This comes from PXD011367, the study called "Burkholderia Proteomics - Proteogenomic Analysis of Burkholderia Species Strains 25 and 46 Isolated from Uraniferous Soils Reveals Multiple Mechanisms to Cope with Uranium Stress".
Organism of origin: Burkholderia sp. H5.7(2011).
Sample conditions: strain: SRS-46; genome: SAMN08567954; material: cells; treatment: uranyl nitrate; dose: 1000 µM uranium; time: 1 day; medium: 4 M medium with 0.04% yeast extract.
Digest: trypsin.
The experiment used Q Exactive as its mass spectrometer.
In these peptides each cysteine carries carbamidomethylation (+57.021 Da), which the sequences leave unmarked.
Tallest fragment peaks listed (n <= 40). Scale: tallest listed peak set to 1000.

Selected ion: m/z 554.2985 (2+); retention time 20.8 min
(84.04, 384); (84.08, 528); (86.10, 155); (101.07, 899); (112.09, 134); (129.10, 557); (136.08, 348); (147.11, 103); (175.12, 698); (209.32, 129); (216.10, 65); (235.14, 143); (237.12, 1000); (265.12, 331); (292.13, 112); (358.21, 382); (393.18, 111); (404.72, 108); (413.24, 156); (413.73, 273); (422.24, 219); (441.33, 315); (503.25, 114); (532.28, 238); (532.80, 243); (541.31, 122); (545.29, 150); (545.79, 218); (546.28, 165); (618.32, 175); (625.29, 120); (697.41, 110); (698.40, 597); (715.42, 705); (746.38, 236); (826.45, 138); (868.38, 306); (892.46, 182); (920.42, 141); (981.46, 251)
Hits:
#1 TYQPSVTRR, 0.90
Elemental formula: C47H78N16O15; Explained intensity: 62%; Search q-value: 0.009; Precursor neutral mass: 1106.582 Da; Order not shown by the fragments: T1-Y2, P4-R8
Ions assigned:
84.04: imm Q-NH3
101.07: imm Q
112.09: imm R-NH3
136.08: imm Y
175.12: y1
237.12: a2
265.12: b2
292.13: int YQ
358.21: y6^2
393.18: b3
413.24: y7-H2O^2
413.73: y7-NH3^2
422.24: y7^2
541.31: int PSVTR
545.29: p-H2O^2
545.79: p-NH3^2
697.41: y6-H2O
698.40: y6-NH3
715.42: y6
826.45: y7-NH3